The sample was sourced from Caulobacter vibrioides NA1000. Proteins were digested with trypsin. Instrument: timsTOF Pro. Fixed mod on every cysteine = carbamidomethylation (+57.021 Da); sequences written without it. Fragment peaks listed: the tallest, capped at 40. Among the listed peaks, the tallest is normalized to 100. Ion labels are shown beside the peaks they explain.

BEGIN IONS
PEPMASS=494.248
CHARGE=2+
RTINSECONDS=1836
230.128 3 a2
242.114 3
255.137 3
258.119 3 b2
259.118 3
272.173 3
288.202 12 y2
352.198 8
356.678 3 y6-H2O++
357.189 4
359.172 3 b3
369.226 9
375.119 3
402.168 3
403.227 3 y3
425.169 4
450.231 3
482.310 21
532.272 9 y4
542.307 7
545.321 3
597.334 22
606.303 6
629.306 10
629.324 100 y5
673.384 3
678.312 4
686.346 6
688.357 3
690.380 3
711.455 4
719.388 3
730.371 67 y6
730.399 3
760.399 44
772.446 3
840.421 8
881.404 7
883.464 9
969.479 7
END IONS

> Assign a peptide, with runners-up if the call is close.
AWTPEDLR, probability 99%
Further peaks fit a co-eluting peptide: NLYDLPPR/2 at m/z 494.27, with 272.173 [y2], 369.226 [y3], 482.310 [y4], 597.334 [y5], 760.399 [y6]